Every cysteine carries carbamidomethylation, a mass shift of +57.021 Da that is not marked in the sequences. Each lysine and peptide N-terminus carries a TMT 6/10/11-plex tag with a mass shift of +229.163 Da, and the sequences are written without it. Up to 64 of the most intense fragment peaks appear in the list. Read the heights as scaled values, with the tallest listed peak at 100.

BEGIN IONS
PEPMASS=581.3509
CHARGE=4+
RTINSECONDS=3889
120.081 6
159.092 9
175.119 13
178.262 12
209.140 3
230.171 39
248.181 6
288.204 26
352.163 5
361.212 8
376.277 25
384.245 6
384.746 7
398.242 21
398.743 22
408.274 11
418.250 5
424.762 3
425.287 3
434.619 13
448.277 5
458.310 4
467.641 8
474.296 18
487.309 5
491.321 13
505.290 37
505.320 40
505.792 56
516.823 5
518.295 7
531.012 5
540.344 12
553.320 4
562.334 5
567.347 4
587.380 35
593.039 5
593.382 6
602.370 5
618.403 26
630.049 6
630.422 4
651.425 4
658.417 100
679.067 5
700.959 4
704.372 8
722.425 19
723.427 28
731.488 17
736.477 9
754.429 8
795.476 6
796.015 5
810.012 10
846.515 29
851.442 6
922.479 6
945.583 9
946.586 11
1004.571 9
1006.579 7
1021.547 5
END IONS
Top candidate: LKDKEVAFWTELR
Certainty: 0.99
PTMs: only the fixed ones; Molecular formula: C100[13C]12H179N22[15N]3O27; Mass error: +1.2 ppm; Share of listed intensity explained: 26%; Cleavages seen: 8 of 12; Neutral mass: 2321.374 Da
Ion assignments: y1 = 175.119, y2 = 288.204, y4 = 518.295, y5 = 704.372, y6 = 851.442, y7 = 922.479, y8 = 1021.547, y10^2 = 754.429, b3^2 = 408.274, b5^2 = 651.425, b5^3 = 434.619, b6^2 = 700.959, b6^3 = 467.641, b7^2 = 736.477, b7^3 = 491.321, b8^2 = 810.012, b8^3 = 540.344, b9^3 = 602.370, b11^3 = 679.067, Imm-F = 120.081, Imm-W = 159.092, whole tag = 230.171
Probably mixed in: MLLAHVDLIEK/3 at m/z 580.69, with y1 = 376.277, b2 = 474.296, y2 = 505.320, b3 = 587.380, y3 = 618.403, b4 = 658.417, y4 = 731.488, b5 = 795.476, y5 = 846.515, y6 = 945.583

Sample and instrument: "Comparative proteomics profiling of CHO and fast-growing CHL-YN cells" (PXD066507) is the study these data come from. Sample from Cricetulus griseus. RIPA lysis, DTT/iodoacetamide, SP3 cleanup, on-bead trypsin digestion, TMT10plex labelling, pooling, basic reversed-phase fractionation into 24 fractions; nanoLC C18 90 min gradient, Orbitrap Fusion Lumos, data-dependent top-15 HCD MS2. Sample details: tmt channels: CHO-K1-IgG cells, CHL-YN-IgG cells, lung tissue (triplicates); fraction: 24. Protein digestion was performed with trypsin. Acquired on Orbitrap Fusion Lumos with HCD.